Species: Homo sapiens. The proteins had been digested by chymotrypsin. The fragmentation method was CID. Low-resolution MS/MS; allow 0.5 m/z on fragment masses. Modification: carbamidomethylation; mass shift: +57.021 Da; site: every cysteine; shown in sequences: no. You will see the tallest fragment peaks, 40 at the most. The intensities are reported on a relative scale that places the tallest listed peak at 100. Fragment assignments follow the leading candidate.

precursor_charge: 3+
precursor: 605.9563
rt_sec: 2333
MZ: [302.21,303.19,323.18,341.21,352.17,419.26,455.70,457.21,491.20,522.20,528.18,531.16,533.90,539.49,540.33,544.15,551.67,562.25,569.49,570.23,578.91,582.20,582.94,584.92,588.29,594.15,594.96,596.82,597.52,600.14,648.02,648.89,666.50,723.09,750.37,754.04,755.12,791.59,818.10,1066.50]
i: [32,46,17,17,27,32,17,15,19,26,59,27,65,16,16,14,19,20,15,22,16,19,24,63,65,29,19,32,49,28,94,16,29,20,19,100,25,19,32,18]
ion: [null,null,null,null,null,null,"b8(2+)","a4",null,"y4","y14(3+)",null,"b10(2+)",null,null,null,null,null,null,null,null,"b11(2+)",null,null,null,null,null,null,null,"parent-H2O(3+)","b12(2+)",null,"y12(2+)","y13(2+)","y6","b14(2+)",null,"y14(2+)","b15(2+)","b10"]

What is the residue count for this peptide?
Number of residues: 16.

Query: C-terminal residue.
Y, that is, tyrosine.

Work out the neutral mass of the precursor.
Neutral mass = 3 × (m/z − 1.00728) = 1814.847 Da.

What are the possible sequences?
1) M(ox)SHLGRPDGVPMPDKY, probability 99%

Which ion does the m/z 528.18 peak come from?
The annotation at m/z 528.18 is y14(3+), which stands for the last 14 residues (HLGRPDGVPMPDKY), charge 3+.

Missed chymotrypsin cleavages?
It contains 1, located after L4.